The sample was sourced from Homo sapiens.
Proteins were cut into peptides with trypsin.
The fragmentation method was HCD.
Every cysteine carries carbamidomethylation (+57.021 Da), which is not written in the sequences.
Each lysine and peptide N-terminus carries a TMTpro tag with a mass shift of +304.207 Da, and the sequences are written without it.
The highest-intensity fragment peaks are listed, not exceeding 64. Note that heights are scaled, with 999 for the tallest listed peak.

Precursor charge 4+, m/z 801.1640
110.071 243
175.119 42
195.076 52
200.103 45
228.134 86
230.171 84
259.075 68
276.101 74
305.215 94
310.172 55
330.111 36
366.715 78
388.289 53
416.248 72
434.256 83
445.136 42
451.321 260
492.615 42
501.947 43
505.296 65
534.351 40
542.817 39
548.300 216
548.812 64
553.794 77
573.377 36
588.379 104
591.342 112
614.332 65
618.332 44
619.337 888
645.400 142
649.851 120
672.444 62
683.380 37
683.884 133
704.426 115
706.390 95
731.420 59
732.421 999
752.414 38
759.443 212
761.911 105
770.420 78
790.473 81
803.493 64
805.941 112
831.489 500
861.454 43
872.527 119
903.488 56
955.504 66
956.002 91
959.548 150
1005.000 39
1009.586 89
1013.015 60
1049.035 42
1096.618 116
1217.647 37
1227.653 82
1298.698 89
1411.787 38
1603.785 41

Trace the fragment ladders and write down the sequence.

Precursor: m/z 801.1640; charge: 4+; neutral mass: 3200.627 Da.

Beginning at water plus a proton (19.018), read the y ions from the C-terminus:
y1 451.321: +432.303 = K(+304.21)
y2 588.379: +137.058 = H
y3 645.400: +57.021 = G
y4 759.443: +114.043 = N
y5 872.527: +113.084 = L/I
y6 1009.586: +137.059 = H
y7 1096.618: +87.032 = S
y8 1227.653: +131.035 = M
y9 1298.698: +71.045 = A
y10 1411.787: +113.089 = L/I
Delta mass, final y ion to intact peptide (MH+): 1789.85 = a stretch that the mass alone does not identify

Start at 1.007 (a proton) and follow the b series from the N-terminus:
b1 434.256: +433.249 = E with the terminal +304.21
b2 548.300: +114.044 = N
b3 619.337: +71.037 = A
b4 732.421: +113.084 = L/I
b5 831.489: +99.068 = V
b6 959.548: +128.059 = Q

From b 959.548, y 1411.787 and the neutral mass: 831.31 = a stretch that the mass alone does not identify

Sequence with mass gaps: ENALVQ<gap 831.31>LAMSHLNGHK. L = Leu or Ile.

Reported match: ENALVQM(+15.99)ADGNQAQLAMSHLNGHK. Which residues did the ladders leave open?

831.31 Da is M(+15.99)ADGNQAQ, whose residues add up to 831.318.
Peptide mass: 3200.632 Da (calculated).

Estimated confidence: 99%
Fragment assignments: 732.421 b4, 619.337 b3, 831.489 b5, 451.321 y1, 110.071 H immonium, 548.300 b2, 759.443 y4, 959.548 b6, 645.400 y3, 649.851 y9^2+, 872.527 y5, 1096.618 y7, 704.426 a4, 805.941 y12^2+, 591.342 a3, 761.911 y11-NH3^2+, 588.379 y2, 706.390 y10^2+, 305.215 whole tag, 956.002 y15^2+ iso1, 1009.586 y6, 1298.698 y9, 228.134 int VQ, 434.256 b1, 1227.653 y8, 770.420 y11^2+, 276.101 int QM(+15.99), 955.504 y15^2+, 614.332 y8^2+, 505.296 y6^2+, 803.493 a5, 548.812 y7^2+, 1013.015 y16^2+, 200.103 int QA, 618.332 y14^3+, 861.454 y13-NH3^2+, 1411.787 y10